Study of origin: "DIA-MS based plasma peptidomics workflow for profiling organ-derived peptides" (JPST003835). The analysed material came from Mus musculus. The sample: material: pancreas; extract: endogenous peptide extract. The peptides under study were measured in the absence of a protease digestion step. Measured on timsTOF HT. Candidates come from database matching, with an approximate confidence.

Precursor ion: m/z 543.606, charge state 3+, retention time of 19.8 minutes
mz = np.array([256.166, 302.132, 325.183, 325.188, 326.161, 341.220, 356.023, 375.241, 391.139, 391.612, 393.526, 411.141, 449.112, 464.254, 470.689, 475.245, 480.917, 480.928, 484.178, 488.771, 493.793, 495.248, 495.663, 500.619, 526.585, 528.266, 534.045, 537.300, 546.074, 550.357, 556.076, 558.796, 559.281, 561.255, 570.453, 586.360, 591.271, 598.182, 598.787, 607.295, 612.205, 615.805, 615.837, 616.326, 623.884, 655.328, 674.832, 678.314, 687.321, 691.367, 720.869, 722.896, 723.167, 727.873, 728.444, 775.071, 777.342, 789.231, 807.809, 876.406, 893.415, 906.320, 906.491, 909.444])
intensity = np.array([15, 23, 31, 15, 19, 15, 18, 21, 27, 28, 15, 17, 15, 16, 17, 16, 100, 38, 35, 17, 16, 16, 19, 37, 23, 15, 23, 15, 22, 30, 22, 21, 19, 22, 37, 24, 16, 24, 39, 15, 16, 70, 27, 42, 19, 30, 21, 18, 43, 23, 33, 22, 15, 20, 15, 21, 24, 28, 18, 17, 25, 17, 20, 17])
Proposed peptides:
* GMPINGPFKPDHYR	90%
PTMs: none | Chemical formula: C74H109N21O19S | Share of listed intensity explained: 19% | Observed mass: 1627.796 Da | Order not fixed by the main ion series: G1-M2, P3-I4, N5-K9, P10-D11, H12-R14
What each peak is: 475.245 = y3; 480.917 = y12(3+); 495.248 = b5-18; 607.295 = y10-17(2+); 615.805 = y10(2+); 687.321 = y5; 720.869 = y12(2+)